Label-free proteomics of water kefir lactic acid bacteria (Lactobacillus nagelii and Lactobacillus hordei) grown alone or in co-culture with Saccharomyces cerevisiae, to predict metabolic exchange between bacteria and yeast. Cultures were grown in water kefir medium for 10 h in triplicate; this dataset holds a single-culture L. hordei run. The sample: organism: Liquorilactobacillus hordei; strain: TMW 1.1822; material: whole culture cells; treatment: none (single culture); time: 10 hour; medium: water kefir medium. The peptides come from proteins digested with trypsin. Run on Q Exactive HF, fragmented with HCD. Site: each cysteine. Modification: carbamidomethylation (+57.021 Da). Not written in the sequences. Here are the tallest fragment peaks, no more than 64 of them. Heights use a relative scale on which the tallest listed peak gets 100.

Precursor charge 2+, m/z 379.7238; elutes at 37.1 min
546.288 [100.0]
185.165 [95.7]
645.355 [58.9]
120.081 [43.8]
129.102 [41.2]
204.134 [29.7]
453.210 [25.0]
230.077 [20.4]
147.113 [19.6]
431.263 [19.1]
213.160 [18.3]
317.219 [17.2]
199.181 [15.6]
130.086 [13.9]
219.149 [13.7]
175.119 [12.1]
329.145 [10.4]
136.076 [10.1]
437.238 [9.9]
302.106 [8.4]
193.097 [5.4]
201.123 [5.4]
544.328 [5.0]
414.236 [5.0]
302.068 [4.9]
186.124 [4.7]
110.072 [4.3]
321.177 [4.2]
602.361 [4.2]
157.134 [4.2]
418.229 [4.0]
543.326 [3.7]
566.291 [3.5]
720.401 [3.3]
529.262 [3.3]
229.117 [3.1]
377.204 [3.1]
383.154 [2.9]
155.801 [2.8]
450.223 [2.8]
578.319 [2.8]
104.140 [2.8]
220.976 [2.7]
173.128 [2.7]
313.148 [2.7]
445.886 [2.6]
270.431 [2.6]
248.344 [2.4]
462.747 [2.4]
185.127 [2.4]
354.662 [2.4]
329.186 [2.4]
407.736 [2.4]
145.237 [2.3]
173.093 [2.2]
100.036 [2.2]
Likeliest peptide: LVDNLGK
P(correct): 0.99
Modified residues: none
Calculated monoisotopic mass: 757.4334 Da
Backbone bonds with an ion: 6 of 6
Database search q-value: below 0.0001
From protein: Ribose-5-phosphate isomerase A (rpiA, A0A3Q8C8V6)
Residues: 125-131
Observed mass: 757.433 Da
Stretches of unproven order: none
Assigned peaks: 546.288 is y5+, 185.165 is a2+, 645.355 is y6+, 129.102 is y1-H2O+, 204.134 is y2+, 230.077 is DN internal, 147.113 is y1+, 431.263 is y4+, 213.160 is b2+, 317.219 is y3+, 130.086 is y1-NH3+, 329.145 is VDN internal, 414.236 is y4-NH3+, 186.124 is y2-H2O+, 529.262 is y5-NH3+